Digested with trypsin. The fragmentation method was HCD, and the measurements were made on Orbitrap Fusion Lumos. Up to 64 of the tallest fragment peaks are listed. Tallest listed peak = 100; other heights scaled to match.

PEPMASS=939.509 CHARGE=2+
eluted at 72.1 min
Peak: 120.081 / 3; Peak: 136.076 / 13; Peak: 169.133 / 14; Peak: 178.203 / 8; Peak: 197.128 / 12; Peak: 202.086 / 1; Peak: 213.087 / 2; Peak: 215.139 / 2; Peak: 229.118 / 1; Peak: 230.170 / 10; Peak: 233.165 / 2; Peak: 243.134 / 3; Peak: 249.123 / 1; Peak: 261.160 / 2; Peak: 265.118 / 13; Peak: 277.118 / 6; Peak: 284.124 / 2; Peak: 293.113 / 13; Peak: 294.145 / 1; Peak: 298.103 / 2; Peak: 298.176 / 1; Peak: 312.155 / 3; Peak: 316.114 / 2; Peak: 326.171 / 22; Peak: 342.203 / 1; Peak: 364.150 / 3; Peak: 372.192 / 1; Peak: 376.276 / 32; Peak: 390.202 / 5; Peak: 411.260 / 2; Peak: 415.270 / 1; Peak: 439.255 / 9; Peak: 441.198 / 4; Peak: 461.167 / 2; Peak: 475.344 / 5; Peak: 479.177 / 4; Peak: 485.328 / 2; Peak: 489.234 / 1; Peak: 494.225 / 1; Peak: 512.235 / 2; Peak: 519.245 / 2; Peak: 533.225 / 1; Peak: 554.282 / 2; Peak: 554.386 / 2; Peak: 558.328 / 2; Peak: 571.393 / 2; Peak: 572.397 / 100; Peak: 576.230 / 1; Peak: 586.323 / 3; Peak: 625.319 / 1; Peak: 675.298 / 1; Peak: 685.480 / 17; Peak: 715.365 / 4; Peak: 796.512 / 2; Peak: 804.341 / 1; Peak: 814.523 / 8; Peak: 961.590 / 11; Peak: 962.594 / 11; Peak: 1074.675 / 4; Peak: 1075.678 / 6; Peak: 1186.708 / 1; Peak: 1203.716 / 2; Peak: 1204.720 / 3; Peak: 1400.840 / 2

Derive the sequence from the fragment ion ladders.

Taking the precursor at m/z 939.509 with its charge of 2+, we get a neutral mass of 1877.003 Da.

Starting from water plus a proton (19.018), the y series reads from the C-terminus:
y1 376.276: +357.258 = K(+229.16)
y2 475.344: +99.068 = V
y3 572.397: +97.053 = P
y4 685.480: +113.083 = L/I
y5 814.523: +129.043 = E
y6 961.590: +147.067 = F
y7 1074.675: +113.085 = L/I
y8 1203.716: +129.041 = E
Difference between MH+ and the last y ion: 674.29 = a stretch of undetermined residues

b series | from N-terminus | start H+ (1.007):
b2 293.113: +292.106 = a gap that may be E + Y (this step gives no order)
b3 364.150: +71.037 = A
b4 479.177: +115.027 = D
b5 576.230: +97.053 = P
b6 675.298: +99.068 = V
b7 804.341: +129.043 = E

From these steps alone: [292.106]ADPVELFELPVK[TMT6plex]. I and L are not distinguished.

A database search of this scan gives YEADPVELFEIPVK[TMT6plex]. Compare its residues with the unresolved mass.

YE accounts for the 292.106 gap (calc. 292.106).
Peptide mass: 1877.003 Da (calculated).

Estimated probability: 99%
Peak annotations: 120.081 -> immonium F, 136.076 -> immonium Y, 169.133 -> internal PV-CO, 197.128 -> internal PV, 213.087 -> internal DP, 215.139 -> internal EL-CO, 229.118 -> internal VE, 230.170 -> intact tag, 233.165 -> internal LF-CO, 243.134 -> internal EL, 249.123 -> internal FE-CO, 261.160 -> internal LF, 265.118 -> a(2), 277.118 -> internal FE, 284.124 -> internal ADP, 293.113 -> b(2), 298.103 -> internal EAD-H2O, 312.155 -> internal DPV, 316.114 -> internal EAD, 326.171 -> internal PVE, 342.203 -> internal VEL, 364.150 -> b(3), 372.192 -> internal ELF-H2O, 376.276 -> y(1), 390.202 -> internal ELF, 439.255 -> internal PVEL, 441.198 -> internal DPVE, 461.167 -> b(4)-H2O, 475.344 -> y(2), 479.177 -> b(4), 519.245 -> internal ELFE, 554.386 -> y(3)-H2O, 572.397 -> y(3), 576.230 -> b(5), 586.323 -> internal PVELF, 675.298 -> b(6), 685.480 -> y(4), 715.365 -> internal PVELFE, 796.512 -> y(5)-H2O, 804.341 -> b(7), 814.523 -> y(5), 961.590 -> y(6), 962.594 -> y(6) M+1, 1074.675 -> y(7), 1203.716 -> y(8)